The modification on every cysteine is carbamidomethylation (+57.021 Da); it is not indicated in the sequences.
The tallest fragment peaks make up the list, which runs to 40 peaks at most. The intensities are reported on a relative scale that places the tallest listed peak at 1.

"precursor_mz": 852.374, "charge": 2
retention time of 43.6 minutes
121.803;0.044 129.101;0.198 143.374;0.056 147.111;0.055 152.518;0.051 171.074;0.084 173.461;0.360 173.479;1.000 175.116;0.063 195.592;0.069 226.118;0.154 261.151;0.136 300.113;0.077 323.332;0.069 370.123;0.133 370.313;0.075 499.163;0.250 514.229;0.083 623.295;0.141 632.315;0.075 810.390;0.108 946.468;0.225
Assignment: [-17.0265]-QEEEMQAKDEELNK [90%]
Modified residues: cyclisation to pyroglutamate on the N-terminus; Formula: C69H110N18O30S; Theoretical neutral mass: 1702.7356 Da; Explained intensity: 31%; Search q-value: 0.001; Neutral mass: 1702.733 Da; Residues the ladder does not order: Q1-E3, M5-Q6, A7-D9, E10-L12
Marked peaks:
121.803;0.044[?] 129.101;0.198[y1-H2O] 143.374;0.056[?] 147.111;0.055[y1] 152.518;0.051[?] 171.074;0.084[?] 173.461;0.360[?] 173.479;1.000[?] 175.116;0.063[?] 195.592;0.069[?] 226.118;0.154[?] 261.151;0.136[y2] 300.113;0.077[?] 323.332;0.069[?] 370.123;0.133[b3] 370.313;0.075[?] 499.163;0.250[b4] 514.229;0.083[?] 623.295;0.141[?] 632.315;0.075[y5] 810.390;0.108[?] 946.468;0.225[y8]

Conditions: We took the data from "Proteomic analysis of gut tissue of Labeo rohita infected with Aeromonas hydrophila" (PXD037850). The sample under study is from Labeo rohita. The sample: material: intestine tissue; treatment: vehicle (PBS injection); time: 48 hours post infection. Cleaved with trypsin. Fragmentation was carried out by HCD, with Orbitrap Fusion as the instrument.